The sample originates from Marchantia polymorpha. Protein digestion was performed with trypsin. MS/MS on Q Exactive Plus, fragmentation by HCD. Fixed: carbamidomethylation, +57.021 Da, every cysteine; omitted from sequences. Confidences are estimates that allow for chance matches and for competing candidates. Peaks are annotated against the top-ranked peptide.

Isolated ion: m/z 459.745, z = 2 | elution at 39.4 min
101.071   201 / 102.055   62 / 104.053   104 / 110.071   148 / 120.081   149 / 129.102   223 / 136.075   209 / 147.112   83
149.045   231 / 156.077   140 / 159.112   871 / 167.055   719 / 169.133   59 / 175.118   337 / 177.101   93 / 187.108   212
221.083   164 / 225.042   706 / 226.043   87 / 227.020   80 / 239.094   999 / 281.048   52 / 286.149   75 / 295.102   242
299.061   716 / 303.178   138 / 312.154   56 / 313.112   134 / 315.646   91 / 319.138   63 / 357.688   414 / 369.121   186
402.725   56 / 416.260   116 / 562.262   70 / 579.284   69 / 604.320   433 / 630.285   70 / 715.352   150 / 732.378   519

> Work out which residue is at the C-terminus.
Residue: arginine (R).

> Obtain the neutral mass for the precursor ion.
It comes to 917.475 Da, via (m/z − 1.00728) × 2.

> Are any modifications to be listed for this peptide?
No, there is none to report.

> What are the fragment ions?
  101.071 imm(Q)
  104.053 imm(M)
  159.112 a2
  175.118 y1
  187.108 b2
  286.149 y2-NH3
  303.178 y2
  416.260 y3
  604.320 y5
  715.352 y6-NH3
  732.378 y6

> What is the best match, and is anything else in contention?
1. SVQGMLQR	99%